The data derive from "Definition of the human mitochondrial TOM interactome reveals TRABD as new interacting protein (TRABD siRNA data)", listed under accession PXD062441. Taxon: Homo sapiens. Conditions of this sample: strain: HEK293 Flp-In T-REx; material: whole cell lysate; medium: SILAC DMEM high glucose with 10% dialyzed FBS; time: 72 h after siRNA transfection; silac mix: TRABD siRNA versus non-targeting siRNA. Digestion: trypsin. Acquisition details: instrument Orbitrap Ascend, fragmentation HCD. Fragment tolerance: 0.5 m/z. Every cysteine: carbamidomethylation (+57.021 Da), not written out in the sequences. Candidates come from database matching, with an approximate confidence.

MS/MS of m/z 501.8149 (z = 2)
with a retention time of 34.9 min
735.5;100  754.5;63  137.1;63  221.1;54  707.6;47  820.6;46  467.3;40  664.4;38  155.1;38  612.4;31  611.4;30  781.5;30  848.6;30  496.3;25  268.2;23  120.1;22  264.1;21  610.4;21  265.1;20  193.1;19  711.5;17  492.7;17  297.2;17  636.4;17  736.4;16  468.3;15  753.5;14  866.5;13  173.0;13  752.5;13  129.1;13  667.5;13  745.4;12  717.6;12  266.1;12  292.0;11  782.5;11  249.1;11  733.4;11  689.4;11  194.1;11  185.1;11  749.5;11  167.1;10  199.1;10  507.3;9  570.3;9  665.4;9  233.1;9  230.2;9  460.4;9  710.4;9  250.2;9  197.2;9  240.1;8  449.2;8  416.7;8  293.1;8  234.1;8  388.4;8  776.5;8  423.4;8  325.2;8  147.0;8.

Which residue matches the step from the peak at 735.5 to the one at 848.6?
The interval measures 113.1 and matches leucine or isoleucine (L/I), residue mass 113.1.

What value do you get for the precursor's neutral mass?
The value is 1001.615 Da, the product of (m/z − 1.00728) and 2.

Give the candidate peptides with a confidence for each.
1. R[Label:13C(6)15N(4)]MVVPAALK[Label:13C(6)15N(2)] | 99%

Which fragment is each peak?
137.1 [y1-H2O+]; 155.1 [y1+]; 268.2 [y2+]; 492.7 [prec-H2O++]; 496.3 [b4+]; 507.3 [y5+]; 664.4 [b6+]; 665.4 [b6+ iso1]; 735.5 [b7+]; 736.4 [b7+ iso1]; 848.6 [b8+]

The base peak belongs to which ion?
At m/z 735.5: b7+, corresponding to the first 7 residues (RMVVPAA), charge 1+.

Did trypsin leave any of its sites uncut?
The peptide contains none.

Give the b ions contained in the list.
b4, b6, b7 and b8.